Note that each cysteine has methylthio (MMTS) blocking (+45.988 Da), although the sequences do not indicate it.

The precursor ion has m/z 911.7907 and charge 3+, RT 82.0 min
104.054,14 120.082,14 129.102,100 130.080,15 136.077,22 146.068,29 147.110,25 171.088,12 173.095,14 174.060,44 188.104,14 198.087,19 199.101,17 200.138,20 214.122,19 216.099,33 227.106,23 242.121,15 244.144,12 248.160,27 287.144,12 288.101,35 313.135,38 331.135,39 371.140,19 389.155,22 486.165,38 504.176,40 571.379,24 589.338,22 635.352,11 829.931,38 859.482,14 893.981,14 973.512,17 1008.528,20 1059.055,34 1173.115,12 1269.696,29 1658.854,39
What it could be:
1. [Acetyl]-MNTDITASAKPEYPVVDRNPPFTK, probability 99%
Mods: acetylation on the N-terminus
Elemental formula: C121H189N31O39S
Calculated mass: 2732.3480 Da
Share of listed intensity explained: 72%
Cleavages seen: 13 of 23
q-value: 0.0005
Measured neutral mass: 2732.350 Da
Order not fixed by the main ion series: A7-A9, P11-Y13, P14-D17, R18-N19, P20-F22
Assigned peaks: 147.110 y1; 248.160 y2; 589.338 y5; 859.482 y7; 1269.696 y11; 635.352 y11++; 1658.854 y14; 829.931 y14++; 893.981 y15++; 1008.528 y18++; 1059.055 y19++; 1173.115 y21++; 174.060 b1; 288.101 b2; 389.155 b3; 504.176 b4; 129.102 y1-H2O; 371.140 b3-H2O; 486.165 b4-H2O; 188.104 int. NT-CO; 198.087 int. NT-H2O; 200.138 int. AK; 216.099 int. NT; 104.054 imm M; 120.082 imm F; 136.077 imm Y

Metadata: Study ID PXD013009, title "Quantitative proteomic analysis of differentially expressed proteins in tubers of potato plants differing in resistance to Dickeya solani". Species of origin: Solanum tuberosum. The study compares tuber proteomes of potato cultivars and diploid Solanum hybrid clones that are highly resistant or susceptible to the soft-rot bacterium Dickeya solani. Tubers were wounded and inoculated with bacteria, mock-inoculated with water, or left intact, and sampled 8 hours later for label-free proteomics. Sample details: material: tuber tissue. The protease here was trypsin. Instrument = Q Exactive.